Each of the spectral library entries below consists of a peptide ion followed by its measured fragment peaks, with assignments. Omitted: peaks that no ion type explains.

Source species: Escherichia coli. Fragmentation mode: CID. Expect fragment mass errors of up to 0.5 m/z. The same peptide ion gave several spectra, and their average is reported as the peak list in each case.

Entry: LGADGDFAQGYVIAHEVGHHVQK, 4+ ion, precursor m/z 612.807
- 374.20 | 3 [y3]
- 403.00 | 9 [y7^2]
- 511.50 | 9 [y4]
- 525.50 | 17 [y14^3]
- 529.20 | 5 [b6]
- 568.10 | 14 [y15^3]
- 591.90 | 13 [y16^3]
- 628.10 | 11 [y11^2]
- 676.20 | 10 [b7]
- 677.50 | 31 [y12^2]
- 679.40 | 9 [y18^3]
- 698.20 | 56 [y19^3]
- 705.40 | 4 [y6]
- 736.30 | 36 [y20^3]
- 747.30 | 6 [b8]
- 759.10 | 28 [y13^2]
- 760.30 | 76 [y21^3]
- 768.30 | 10 [b22^3]
- 787.60 | 100 [y14^2]
- 851.60 | 35 [y15^2]
- 875.30 | 4 [b9]
- 887.10 | 28 [y16^2]
- 933.40 | 2 [y8]
- 1046.70 | 11 [y19^2]
Probability: 99%